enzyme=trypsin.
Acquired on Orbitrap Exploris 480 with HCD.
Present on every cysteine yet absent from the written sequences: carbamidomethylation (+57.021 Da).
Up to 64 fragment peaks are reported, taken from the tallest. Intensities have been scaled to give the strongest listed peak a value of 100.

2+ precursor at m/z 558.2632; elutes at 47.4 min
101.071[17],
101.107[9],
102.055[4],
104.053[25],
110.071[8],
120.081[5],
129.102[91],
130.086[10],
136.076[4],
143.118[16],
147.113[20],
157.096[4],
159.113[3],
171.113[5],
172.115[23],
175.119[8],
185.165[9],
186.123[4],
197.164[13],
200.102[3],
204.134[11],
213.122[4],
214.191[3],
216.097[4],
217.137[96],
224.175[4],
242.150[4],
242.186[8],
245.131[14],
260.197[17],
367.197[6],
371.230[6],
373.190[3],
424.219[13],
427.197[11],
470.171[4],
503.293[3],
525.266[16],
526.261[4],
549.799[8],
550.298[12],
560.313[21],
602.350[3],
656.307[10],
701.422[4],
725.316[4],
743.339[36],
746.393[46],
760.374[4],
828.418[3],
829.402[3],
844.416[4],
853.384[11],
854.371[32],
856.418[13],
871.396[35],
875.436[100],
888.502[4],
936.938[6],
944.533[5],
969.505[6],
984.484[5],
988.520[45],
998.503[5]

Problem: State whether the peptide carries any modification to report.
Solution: No, there is none to report.

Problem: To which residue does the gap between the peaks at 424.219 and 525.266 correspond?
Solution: Observed difference: 101.047. Matching residue: threonine (T). Residue mass: 101.048.

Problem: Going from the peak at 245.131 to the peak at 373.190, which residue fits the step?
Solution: A difference of 128.059 is observed; it matches glutamine (Q), residue mass 128.059.

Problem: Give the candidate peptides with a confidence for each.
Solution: MIQSMTGYGK
Probability correct: 0.99

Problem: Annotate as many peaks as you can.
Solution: 101.071 immonium Q, 101.107 immonium K, 104.053 immonium M, 129.102 y(1)-H2O, 130.086 y(1)-NH3, 136.076 immonium Y, 147.113 y(1), 186.123 y(2)-H2O, 204.134 y(2), 217.137 a(2), 245.131 b(2), 367.197 y(3), 373.190 b(3), 424.219 y(4), 427.197 y(8)-H2O^2, 525.266 y(5), 656.307 y(6), 743.339 y(7), 853.384 y(8)-H2O, 854.371 y(8)-NH3, 871.396 y(8), 984.484 y(9)

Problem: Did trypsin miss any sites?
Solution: No missed sites.